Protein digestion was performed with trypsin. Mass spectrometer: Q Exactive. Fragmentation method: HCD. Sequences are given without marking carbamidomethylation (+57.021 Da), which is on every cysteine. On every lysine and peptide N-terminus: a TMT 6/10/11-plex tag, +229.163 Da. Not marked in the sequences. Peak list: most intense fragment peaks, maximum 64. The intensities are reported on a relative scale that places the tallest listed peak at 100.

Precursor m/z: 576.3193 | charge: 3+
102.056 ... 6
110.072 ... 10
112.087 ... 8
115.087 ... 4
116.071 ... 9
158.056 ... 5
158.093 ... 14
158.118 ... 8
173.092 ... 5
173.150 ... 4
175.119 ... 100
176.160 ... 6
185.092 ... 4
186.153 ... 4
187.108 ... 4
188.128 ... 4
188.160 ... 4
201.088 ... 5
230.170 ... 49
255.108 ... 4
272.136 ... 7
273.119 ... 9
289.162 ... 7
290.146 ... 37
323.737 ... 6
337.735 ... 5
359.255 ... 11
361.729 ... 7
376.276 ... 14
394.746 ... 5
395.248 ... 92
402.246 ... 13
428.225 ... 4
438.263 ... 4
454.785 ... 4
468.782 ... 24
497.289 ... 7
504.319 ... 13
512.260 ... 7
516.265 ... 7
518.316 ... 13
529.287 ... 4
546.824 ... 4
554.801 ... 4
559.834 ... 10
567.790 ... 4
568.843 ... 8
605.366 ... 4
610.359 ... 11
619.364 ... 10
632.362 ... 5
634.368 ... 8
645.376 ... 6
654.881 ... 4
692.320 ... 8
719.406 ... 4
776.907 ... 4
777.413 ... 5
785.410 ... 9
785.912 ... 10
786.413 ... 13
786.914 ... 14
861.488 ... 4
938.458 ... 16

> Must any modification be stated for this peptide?
No, none.

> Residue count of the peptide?
Number of residues: 11.

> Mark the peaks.
y1 = 175.119; b3^2+ = 395.248; whole tag = 230.170; y2 = 290.146; b4^2+ = 468.782; y8 = 938.458; y1-17 = 158.093; b5^2+ = 518.316; b7-18^2+ = 610.359; b7^2+ = 619.364; b6-18^2+ = 559.834; y2-17 = 273.119; b6^2+ = 568.843; y6 = 692.320; imm(R-17) = 112.087; y2-18 = 272.136; imm(E) = 102.056; int. AE = 201.088; b2^2+ = 337.735; int. TA = 173.092; b9^2+ = 719.406; b8^2+ = 654.881

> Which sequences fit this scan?
SKDFVTTAEDR, confident

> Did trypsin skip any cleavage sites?
n = 1; after K2.